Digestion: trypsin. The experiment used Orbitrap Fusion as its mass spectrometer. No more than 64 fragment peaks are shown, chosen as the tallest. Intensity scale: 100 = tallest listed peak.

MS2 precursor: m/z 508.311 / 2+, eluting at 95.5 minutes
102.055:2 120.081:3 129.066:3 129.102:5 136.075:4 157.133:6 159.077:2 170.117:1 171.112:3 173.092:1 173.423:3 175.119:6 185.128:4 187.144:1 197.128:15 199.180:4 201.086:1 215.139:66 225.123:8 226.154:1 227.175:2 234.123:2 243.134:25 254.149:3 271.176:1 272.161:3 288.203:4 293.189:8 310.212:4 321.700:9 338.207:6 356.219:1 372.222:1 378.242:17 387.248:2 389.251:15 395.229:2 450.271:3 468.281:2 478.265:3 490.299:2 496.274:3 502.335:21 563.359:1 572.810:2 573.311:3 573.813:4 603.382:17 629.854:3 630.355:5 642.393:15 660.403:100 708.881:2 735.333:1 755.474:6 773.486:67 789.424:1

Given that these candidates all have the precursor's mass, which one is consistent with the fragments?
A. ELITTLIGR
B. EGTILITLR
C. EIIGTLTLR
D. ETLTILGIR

C (EIIGTLTLR).

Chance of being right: 0.99
Identified fragments: 660.40 y6 | 773.49 y7 | 215.14 a2 | 243.13 b2 | 502.34 y4 | 603.38 y5 | 378.24 y7-H2O^2 | 389.25 y3 | 642.39 y6-H2O | 321.70 y6-H2O^2 | 293.19 y5-H2O^2 | 225.12 b2-H2O | 175.12 y1 | 755.47 y7-H2O | 338.21 b3-H2O | 199.18 internal-II-CO | 288.20 y2 | 254.15 internal-IGT-H2O | 171.11 internal-IG | 272.16 internal-IGT | 496.27 b5-H2O | 395.23 b4-H2O | 387.25 y7^2 | 102.06 a1 | 227.18 internal-II | 159.08 internal-GT | 356.22 b3 | 372.22 y3-NH3 | 271.18 y2-NH3